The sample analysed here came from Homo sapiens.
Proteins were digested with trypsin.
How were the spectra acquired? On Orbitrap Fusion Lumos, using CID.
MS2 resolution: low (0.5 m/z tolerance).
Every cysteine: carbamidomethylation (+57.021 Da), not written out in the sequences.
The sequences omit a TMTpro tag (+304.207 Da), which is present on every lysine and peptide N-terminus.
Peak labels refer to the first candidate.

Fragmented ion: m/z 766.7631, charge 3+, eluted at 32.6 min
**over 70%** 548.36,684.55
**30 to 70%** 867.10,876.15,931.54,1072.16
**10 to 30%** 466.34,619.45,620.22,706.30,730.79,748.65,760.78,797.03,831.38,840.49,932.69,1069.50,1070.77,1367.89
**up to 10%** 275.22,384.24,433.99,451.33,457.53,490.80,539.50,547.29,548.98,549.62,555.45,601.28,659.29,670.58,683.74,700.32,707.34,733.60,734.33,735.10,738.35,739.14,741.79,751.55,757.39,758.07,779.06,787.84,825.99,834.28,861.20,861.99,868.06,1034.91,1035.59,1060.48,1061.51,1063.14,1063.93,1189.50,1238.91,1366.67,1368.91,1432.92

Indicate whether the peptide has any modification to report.
No.

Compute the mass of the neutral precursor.
2297.267 Da = 3 × (m/z − 1.00728).

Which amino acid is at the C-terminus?
It is lysine (K).

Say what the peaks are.
684.55  b6(2+)
548.36  y2
876.15  b10(2+)
867.10  b10-H2O(2+)
931.54  y6
797.03  b8(2+)
840.49  b9(2+)
706.30  y4
760.78  precursor-H2O(3+)
620.22  b5(2+)
1367.89  b6
831.38  b9-H2O(2+)
619.45  y3
466.34  y6(2+)
932.69  y6+i
1060.48  y7
555.45  b4(2+)
1368.91  b6+i
451.33  y1
1061.51  y7+i
1189.50  y8
707.34  y4+i
490.80  b3(2+)

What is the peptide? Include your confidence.
1) KENEEEPQSAPK [99%]